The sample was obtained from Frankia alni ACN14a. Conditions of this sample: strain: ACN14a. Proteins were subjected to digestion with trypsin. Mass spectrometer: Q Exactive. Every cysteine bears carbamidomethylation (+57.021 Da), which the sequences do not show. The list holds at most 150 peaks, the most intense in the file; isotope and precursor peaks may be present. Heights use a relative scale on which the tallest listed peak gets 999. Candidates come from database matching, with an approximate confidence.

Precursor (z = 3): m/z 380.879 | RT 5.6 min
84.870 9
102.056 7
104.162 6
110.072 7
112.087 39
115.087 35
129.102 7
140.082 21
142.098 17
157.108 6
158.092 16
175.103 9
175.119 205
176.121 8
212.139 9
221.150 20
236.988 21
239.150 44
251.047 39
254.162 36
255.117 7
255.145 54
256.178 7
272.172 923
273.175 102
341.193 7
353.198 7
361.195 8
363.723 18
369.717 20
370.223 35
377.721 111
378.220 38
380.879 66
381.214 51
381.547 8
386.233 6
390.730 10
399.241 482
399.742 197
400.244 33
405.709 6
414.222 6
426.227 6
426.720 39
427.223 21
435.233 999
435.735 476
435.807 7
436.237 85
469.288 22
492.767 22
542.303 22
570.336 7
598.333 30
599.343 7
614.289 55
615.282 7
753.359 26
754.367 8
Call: VRNVERDPR (confidence 99%)
Modifications: none
Monoisotopic mass: 1139.6160 Da
Explained intensity: 75%
Backbone bonds with an ion: 7 of 8
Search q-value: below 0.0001
Protein: Oxidoreductase (FRAAL5356, Q0REW5)
Position in protein: 54-62
Stretches of unproven order: V1-R2
Ions assigned:
175.119: y1
272.172: y2
256.178: b2
370.223: b3
469.288: b4
598.333: b5
377.721: b6++
435.233: b7++
157.108: y1-H2O
158.092: y1-NH3
254.162: y2-H2O
255.145: y2-NH3
239.150: b2-NH3
426.227: b7-H2O++
426.720: b7-NH3++
570.336: a5
380.879: p+++
102.056: imm E
112.087: imm R-NH3
176.121: y1 13C
273.175: y2 13C
378.220: b6++ 13C
381.214: p+++ 13C
381.547: p+++ 13C2
427.223: b7-NH3++ 13C
435.735: b7++ 13C
436.237: b7++ 13C2